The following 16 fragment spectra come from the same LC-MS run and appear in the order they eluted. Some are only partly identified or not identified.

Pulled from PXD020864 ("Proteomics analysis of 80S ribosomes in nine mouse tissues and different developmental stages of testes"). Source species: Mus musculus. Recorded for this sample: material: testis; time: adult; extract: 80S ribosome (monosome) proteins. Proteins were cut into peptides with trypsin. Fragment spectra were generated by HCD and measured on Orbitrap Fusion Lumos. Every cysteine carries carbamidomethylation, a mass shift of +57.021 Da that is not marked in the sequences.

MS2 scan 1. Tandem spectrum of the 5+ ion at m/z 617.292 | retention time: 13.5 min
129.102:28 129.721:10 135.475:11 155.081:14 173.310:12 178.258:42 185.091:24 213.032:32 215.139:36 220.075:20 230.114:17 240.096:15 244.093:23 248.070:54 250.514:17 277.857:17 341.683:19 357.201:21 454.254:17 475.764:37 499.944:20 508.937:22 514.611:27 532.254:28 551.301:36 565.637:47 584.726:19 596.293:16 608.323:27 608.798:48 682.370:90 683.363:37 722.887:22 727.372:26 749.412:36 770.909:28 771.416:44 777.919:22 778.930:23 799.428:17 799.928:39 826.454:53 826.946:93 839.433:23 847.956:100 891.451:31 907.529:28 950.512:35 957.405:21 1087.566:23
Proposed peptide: SCSQAGHAGSSSSPSPGPPMKHPK[Carbamyl]PSVHSR 0.40
Assignments:
ion	m/z
y6+	682.37
y6++	341.68
y8+	950.51
y8++	475.76
y9+	1087.57
y13++	770.91
y14++	799.43
y15++	847.96
y15+++	565.64
y16++	891.45
b2+	248.07
y15-NH3++	839.43
a2+	220.08
PGPPMK internal	608.32
y13++ 13C	771.42

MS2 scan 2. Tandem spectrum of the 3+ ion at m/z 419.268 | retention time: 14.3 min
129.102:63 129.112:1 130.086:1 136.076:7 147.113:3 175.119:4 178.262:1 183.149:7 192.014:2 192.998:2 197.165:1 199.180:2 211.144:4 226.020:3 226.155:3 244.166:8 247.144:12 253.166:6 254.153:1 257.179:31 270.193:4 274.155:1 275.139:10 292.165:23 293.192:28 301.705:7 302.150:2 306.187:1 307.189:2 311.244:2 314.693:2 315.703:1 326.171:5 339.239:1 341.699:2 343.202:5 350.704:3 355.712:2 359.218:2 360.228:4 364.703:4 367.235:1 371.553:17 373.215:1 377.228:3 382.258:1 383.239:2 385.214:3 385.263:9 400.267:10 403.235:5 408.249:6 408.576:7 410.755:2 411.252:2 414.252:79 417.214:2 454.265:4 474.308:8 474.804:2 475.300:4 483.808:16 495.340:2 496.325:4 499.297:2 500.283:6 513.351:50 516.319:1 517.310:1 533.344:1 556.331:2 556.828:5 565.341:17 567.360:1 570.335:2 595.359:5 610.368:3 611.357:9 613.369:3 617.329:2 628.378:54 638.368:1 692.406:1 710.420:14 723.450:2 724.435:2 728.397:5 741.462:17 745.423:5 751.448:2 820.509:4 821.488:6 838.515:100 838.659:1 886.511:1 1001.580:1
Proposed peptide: not identified

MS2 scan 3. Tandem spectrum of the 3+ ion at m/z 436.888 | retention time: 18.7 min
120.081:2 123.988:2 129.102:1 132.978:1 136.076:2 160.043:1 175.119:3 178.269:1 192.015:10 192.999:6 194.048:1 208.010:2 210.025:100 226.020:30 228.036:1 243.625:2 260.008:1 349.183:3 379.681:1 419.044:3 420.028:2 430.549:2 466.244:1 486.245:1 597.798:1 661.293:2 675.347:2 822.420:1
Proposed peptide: FLREEFHSSR isolated at M+1 0.85
Chemical formula: C58H86N18O17 | Order not fixed by the main ion series: F1-E5
Assignments:
ion	m/z
y1+	175.12
y3+	349.18
y4+	486.25
y4++	243.63
b5+	675.35
b6+	822.42
precursor-H2O+++	430.55
imm. F	120.08

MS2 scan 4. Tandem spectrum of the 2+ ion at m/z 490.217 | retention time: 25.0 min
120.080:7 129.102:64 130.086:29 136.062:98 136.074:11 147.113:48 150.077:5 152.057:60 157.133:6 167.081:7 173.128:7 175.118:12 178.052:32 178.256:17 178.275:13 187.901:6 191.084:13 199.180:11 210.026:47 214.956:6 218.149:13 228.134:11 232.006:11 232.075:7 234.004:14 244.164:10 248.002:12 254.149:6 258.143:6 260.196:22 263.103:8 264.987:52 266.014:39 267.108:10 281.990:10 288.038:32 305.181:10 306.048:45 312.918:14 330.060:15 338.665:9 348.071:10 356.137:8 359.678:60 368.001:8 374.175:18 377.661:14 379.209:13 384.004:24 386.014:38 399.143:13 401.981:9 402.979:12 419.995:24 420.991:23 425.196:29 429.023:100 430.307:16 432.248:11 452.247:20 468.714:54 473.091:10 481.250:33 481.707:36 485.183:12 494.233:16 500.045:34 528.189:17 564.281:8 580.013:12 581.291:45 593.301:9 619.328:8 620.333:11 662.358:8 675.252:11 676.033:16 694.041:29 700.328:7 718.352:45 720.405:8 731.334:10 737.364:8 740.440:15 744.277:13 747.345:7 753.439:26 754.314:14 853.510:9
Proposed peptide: [Carbamyl]-SMHEFSAK 0.85
Chemical formula: C41H62N12O14S | Order not fixed by the main ion series: none
Assignments:
ion	m/z
y1+	147.11
y2+	218.15
y3+	305.18
y4+	452.25
y5+	581.29
y6+	718.35
y6++	359.68
y7++	425.20
b3+	399.14
b4+	528.19
b5+	675.25
y1-H2O+	129.10
y1-NH3+	130.09
b6-H2O+	744.28
precursor-NH3++	481.71
imm. F	120.08

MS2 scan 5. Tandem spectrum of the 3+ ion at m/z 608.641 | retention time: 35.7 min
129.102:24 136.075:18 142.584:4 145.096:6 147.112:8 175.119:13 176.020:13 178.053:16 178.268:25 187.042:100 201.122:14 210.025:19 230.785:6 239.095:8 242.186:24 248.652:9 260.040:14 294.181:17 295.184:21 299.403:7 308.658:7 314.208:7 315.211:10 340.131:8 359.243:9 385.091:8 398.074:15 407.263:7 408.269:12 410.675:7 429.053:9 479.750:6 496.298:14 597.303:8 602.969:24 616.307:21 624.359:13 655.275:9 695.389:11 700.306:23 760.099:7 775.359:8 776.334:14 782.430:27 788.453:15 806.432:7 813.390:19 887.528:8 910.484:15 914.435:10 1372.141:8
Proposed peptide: [Carbamyl]-QQREDITQSAQHALR 0.85
Chemical formula: C73H122N28O27 | Order not fixed by the main ion series: Q1-D5, A13-L14
Assignments:
ion	m/z
y1+	175.12
y3+	359.24
y4+	496.30
y4++	248.65
y5+	624.36
y6+	695.39
y7+	782.43
y8+	910.48
b5+	700.31
b6+	813.39
b7+	914.44
precursor-NH3+++	602.97

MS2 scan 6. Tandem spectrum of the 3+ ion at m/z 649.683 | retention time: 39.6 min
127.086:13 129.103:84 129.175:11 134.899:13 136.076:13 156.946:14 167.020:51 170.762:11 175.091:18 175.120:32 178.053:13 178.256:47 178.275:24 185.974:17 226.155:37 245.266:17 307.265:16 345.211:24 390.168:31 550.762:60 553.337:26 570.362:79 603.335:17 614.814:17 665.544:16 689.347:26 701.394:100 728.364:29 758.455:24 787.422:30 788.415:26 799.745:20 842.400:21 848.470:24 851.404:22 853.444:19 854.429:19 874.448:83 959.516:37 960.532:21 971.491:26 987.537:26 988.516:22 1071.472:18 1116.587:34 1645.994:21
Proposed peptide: KLTINPYEISGCPKPTK isolated at M+1 0.85
Chemical formula: C87H144N22O26S | Order not fixed by the main ion series: K1-N5, P6-Y7, G11-K14, P15-K17
Assignments:
ion	m/z
y3+	345.21
y7+	787.42
y8+	874.45
y9+	987.54
y10+	1116.59
b5+	570.36
b8+	959.52
y1-H2O+	129.10
b5-NH3+	553.34
b13-H2O++	728.36
PYE internal	390.17
imm. Y	136.08

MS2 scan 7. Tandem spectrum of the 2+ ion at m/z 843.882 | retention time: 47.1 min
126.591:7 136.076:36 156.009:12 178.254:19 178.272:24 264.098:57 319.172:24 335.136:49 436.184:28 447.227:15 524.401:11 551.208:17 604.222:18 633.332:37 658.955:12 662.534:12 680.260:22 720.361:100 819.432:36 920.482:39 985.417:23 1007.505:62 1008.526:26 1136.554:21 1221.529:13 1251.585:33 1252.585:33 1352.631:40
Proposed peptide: [Carbamyl]-GYATDESTVSSVQGSR 0.90
Chemical formula: C67H107N21O30 | Order not fixed by the main ion series: G1-Y2, S11-V12, G14-R16
Assignments:
ion	m/z
y3+	319.17
y4+	447.23
y6+	633.33
y7+	720.36
y8+	819.43
y9+	920.48
y10+	1007.51
y11+	1136.55
y12+	1251.59
y13+	1352.63
b2+	264.10
b3+	335.14
b4+	436.18
b5+	551.21
b6+	680.26
imm. Y	136.08
y12+ 13C	1252.59

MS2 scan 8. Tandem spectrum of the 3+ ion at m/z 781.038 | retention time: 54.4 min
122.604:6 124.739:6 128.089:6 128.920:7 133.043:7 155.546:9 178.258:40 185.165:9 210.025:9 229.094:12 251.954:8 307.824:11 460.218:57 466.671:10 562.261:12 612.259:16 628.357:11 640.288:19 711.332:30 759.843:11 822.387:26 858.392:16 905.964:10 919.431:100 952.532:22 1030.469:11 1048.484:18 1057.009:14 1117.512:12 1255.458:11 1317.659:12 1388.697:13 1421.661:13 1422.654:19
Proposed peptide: no reliable match

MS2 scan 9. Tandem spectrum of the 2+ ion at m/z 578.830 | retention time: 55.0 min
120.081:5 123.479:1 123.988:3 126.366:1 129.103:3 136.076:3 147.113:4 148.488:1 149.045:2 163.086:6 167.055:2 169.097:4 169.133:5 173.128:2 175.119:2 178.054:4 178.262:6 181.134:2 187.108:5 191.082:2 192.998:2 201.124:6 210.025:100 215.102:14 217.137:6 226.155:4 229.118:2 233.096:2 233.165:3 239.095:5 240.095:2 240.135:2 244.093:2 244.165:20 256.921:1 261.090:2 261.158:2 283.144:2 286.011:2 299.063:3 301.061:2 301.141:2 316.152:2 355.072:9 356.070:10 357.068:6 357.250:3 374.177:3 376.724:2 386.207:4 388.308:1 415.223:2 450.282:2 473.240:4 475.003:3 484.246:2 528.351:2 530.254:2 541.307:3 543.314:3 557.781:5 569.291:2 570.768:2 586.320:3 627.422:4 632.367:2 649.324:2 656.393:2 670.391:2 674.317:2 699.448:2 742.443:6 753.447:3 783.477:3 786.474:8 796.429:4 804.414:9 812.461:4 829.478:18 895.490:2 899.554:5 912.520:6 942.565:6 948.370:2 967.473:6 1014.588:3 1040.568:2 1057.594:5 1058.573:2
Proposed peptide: VDISDVK[Carbamyl]IPK 0.90
Chemical formula: C51H89N13O17 | Order not fixed by the main ion series: none
Assignments:
ion	m/z
y1+	147.11
y2+	244.17
y3+	357.25
y4+	528.35
y5+	627.42
y6+	742.44
y7+	829.48
y8+	942.57
y9+	1057.59
b2+	215.10
b4+	415.22
b5+	530.25
y1-H2O+	129.10
y2-H2O+	226.16
y7-NH3+	812.46
y9-NH3+	1040.57
b8-H2O+	895.49
a2+	187.11
DIS internal	316.15
DVK[Carbamyl] internal	386.21
SDVK[Carbamyl] internal	473.24

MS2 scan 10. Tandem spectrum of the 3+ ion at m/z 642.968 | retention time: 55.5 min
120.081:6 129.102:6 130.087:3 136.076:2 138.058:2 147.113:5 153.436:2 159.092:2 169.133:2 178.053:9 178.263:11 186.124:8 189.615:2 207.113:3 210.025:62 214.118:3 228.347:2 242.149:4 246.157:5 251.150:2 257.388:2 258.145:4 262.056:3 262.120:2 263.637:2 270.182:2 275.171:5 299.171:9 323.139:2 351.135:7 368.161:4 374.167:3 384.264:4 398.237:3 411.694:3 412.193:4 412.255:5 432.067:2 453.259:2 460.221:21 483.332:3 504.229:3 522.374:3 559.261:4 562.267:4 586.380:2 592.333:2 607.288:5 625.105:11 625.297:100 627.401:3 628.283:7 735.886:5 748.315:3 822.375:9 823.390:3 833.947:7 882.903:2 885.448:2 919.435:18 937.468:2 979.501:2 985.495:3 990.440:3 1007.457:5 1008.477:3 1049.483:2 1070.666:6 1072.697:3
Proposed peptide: not identified

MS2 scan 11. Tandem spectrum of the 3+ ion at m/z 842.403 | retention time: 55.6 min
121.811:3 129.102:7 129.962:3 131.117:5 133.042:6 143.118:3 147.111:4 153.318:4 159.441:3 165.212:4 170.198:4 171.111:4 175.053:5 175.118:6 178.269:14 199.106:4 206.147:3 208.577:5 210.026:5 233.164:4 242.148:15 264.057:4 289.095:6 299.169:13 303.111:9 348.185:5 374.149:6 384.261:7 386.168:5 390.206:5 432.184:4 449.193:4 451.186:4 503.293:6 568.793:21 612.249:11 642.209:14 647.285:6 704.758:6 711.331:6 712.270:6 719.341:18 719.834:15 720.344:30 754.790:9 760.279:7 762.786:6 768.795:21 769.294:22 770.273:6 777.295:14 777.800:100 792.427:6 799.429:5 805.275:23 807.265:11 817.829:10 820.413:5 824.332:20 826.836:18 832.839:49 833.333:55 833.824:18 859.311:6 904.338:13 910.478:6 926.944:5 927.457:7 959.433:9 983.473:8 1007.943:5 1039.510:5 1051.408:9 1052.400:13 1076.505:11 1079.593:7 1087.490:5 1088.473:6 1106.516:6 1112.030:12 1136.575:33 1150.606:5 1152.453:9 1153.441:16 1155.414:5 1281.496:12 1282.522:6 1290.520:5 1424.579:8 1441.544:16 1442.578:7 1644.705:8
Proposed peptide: [Carbamyl]-MQAGEIGEMKDGVPEGTQLQAHR 0.35
Assignments:
ion	m/z
y1+	175.12
y8+	910.48
y9+	1039.51
y10+	1136.58
y10++	568.79
y17++	926.94
y18++	983.47
y20++	1076.51
y21++	1112.03
b1+	175.05
b2+	303.11
b3+	374.15
b12+	1290.52
b19++	1007.94

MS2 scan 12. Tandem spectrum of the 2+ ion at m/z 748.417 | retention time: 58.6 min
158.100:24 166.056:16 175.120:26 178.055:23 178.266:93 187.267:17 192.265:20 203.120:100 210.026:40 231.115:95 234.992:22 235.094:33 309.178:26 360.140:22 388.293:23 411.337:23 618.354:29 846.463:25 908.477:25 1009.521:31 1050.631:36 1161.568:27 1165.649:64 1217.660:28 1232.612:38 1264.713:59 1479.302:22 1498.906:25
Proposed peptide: MVVDSAYEVIKLK isolated at M+1 0.85
Chemical formula: C68H115N15O20S | Order not fixed by the main ion series: M1-V2, S5-I10, K11-K13
Assignments:
ion	m/z
y3+	388.29
y9+	1050.63
y10+	1165.65
y11+	1264.71
b2+	231.12
a2+	203.12

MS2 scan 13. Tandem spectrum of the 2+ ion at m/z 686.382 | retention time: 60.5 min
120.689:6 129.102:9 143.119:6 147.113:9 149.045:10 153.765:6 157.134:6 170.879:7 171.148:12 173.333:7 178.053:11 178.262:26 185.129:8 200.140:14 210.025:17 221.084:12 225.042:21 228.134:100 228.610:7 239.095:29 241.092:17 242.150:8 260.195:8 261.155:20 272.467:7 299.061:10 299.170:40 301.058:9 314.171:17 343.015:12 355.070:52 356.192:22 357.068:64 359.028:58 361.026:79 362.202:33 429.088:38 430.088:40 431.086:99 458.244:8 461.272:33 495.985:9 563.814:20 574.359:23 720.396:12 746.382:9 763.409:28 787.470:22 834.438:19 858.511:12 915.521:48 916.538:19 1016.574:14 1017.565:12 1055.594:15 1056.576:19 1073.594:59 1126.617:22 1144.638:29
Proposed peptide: [Carbamyl]-AIAGTGANVIVTGGK 0.85
Chemical formula: C58H102N18O20 | Order not fixed by the main ion series: A1-I2, N8-V9
Assignments:
ion	m/z
y1+	147.11
y3+	261.16
y4+	362.20
y5+	461.27
y6+	574.36
y8+	787.47
y9+	858.51
y10+	915.52
y11+	1016.57
y12+	1073.59
y13+	1144.64
b2+	228.13
b3+	299.17
b4+	356.19
y1-H2O+	129.10
y12-H2O+	1055.59
y12-NH3+	1056.58
y13-H2O+	1126.62
y13-H2O++	563.81
a2+	200.14
IAG internal	242.15

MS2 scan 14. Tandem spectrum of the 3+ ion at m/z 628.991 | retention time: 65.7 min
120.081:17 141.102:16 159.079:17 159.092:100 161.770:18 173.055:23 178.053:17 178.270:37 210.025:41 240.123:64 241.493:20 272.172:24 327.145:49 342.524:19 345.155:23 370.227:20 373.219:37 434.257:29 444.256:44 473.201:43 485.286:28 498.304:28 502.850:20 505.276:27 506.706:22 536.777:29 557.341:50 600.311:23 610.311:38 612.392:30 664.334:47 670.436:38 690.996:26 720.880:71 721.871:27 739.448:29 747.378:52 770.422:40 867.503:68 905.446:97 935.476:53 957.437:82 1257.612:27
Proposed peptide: ASWVLAPSHCYLPNLR isolated at M+1 0.90
Chemical formula: C86H130N24O22S | Order not fixed by the main ion series: A1-S2, A6-S8, C10-Y11, L12-R16
Assignments:
ion	m/z
y5+	612.39
y7+	935.48
y8++	536.78
y11++	664.33
y12++	720.88
y13++	770.42
b2+	159.08
b3+	345.16
b3-H2O+	327.15
imm. W	159.09

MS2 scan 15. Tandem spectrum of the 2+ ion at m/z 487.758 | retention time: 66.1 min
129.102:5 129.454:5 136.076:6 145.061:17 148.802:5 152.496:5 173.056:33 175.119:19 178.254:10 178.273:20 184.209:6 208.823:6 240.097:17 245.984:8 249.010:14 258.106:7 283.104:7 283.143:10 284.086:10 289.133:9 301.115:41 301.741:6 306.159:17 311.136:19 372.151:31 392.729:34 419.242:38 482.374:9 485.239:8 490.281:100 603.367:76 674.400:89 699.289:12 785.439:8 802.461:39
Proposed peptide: [Carbamyl]-EQALALMR 0.90
Chemical formula: C40H71N13O13S | Order not fixed by the main ion series: none
Assignments:
ion	m/z
y1+	175.12
y2+	306.16
y3+	419.24
y4+	490.28
y5+	603.37
y6+	674.40
y7+	802.46
b1+	173.06
b2+	301.12
b3+	372.15
b4+	485.24
y2-NH3+	289.13
y7-NH3+	785.44
b2-H2O+	283.10
b2-NH3+	284.09
a1+	145.06

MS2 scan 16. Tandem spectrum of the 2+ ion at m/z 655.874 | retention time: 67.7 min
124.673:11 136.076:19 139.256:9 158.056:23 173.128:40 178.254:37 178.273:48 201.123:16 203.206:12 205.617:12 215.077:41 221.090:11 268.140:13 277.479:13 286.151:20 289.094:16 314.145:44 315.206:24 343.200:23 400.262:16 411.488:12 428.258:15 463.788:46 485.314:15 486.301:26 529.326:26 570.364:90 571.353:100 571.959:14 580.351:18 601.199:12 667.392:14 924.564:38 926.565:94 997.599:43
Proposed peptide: [Carbamyl]-NGVAPGAQILSIK 0.40
Assignments:
ion	m/z
y9+	926.57
y9++	463.79
y10+	997.60
b1+	158.06
b2+	215.08
b3+	314.15
a3+	286.15